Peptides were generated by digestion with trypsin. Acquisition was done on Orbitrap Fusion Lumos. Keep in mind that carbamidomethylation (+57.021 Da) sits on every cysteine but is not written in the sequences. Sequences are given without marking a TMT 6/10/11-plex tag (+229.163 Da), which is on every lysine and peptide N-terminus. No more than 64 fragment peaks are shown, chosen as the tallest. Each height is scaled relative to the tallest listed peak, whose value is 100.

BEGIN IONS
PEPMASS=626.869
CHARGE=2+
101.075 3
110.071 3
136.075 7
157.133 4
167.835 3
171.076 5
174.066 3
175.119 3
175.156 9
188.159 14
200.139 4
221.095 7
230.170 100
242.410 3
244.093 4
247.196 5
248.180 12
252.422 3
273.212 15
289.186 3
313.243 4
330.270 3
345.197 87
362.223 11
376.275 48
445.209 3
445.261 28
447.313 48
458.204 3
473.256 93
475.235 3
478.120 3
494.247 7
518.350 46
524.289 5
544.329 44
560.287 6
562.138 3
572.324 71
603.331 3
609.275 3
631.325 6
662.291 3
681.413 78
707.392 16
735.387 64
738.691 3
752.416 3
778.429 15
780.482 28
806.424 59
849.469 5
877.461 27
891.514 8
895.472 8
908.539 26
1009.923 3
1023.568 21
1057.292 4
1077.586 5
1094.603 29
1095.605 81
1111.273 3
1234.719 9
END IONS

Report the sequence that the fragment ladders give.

The precursor, m/z 626.869 with charge state 2+, has neutral mass 1251.723 Da.

y series, C-terminal residue first, counted from water plus a proton (19.018):
y1 376.275: +357.257 = K(+229.16)
y2 447.313: +71.038 = A
y3 518.350: +71.037 = A
y4 681.413: +163.063 = Y
y5 780.482: +99.069 = V
y6 908.539: +128.057 = Q
End of the y ladder to MH+: 344.19 = D with the terminal +229.16

b ladder, starting at 1.007 for a proton, read from the N-terminus:
b1 345.197: +344.190 = D with the terminal +229.16
b2 473.256: +128.059 = Q
b3 572.324: +99.068 = V
b4 735.387: +163.063 = Y
b5 806.424: +71.037 = A
b6 877.461: +71.037 = A
Going from the last b ion to the whole peptide (MH+ minus water): 357.26 = K(+229.16)

Assigned peptide DQVYAAK, theoretical mass 1251.723 Da.

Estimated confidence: 0.99
Peak labels: y1 = 376.275, y2 = 447.313, y3 = 518.350, y4 = 681.413, y5 = 780.482, y6 = 908.539, b1 = 345.197, b2 = 473.256, b3 = 572.324, b4 = 735.387, b5 = 806.424, b6 = 877.461, y6-NH3 = 891.514, a2 = 445.261, a3 = 544.329, a4 = 707.392, a5 = 778.429, a6 = 849.469, Imm-Y = 136.075, whole tag = 230.170